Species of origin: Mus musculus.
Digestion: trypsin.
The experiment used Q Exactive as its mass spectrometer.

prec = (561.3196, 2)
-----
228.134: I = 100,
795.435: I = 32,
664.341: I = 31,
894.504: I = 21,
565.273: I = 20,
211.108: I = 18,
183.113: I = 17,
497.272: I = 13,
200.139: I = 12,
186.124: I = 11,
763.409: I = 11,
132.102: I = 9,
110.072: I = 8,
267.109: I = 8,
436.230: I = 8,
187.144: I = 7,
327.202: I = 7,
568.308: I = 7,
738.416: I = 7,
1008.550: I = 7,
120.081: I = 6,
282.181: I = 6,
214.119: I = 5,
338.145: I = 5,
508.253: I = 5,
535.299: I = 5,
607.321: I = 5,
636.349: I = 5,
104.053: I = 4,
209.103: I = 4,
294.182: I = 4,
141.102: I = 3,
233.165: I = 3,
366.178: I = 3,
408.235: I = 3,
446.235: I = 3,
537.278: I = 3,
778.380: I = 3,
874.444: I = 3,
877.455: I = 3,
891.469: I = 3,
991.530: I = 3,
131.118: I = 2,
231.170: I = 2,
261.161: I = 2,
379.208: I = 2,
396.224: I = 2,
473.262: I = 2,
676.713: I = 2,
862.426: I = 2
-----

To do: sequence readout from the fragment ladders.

A precursor at m/z 561.3196 with charge 2+ means a neutral mass of 1120.625 Da.

For the y series, read from the C-terminus and start from water plus a proton (19.018):
y1 132.102: +113.084 = L/I
y2 231.170: +99.068 = V
y4 497.272: +266.102 = a gap that fits E + H (order open)
y5 568.308: +71.036 = A
y7 738.416: +170.108 = a gap that fits A + V, or G + L/I (order open)
y8 795.435: +57.019 = G
y9 894.504: +99.069 = V
y10 1008.550: +114.046 = N
Between the last y ion and the whole peptide (MH+): 113.08 = L/I

Reading from the N-terminal end, the b series starts at a proton (1.007):
b2 228.134: +227.127 = a gap that fits A + R, or L/I + N, or Q + V (order open)
b3 327.202: +99.068 = V
b 891.469: +564.267 = unidentified residues
Gap between the last b ion and the whole peptide (MH+, less water): 212.15 = a gap that fits L/I + V (order open)

What the steps support is LNVG<170.108>A<266.102>VL; they leave the rest open. Any L could be I.

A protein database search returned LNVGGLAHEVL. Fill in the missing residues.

GL weighs 170.106, for the gap of 170.108.
HE weighs 266.102, for the gap of 266.102.
Whole peptide: calculated 1120.624 Da, measured 1120.625.

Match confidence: secure
Interpreted peaks: 110.07 is Imm-H, 132.10 is y(1), 186.12 is int(NV-CO), 200.14 is a(2), 209.10 is int(AH), 211.11 is b(2)-NH3, 214.12 is int(NV), 228.13 is b(2), 231.17 is y(2), 267.11 is int(HE), 327.20 is b(3), 338.15 is int(AHE), 366.18 is int(HEV), 379.21 is int(GLAH), 446.24 is b(9)^2, 497.27 is y(4), 568.31 is y(5), 738.42 is y(7), 795.44 is y(8), 874.44 is b(9)-NH3, 891.47 is b(9), 894.50 is y(9), 1008.55 is y(10)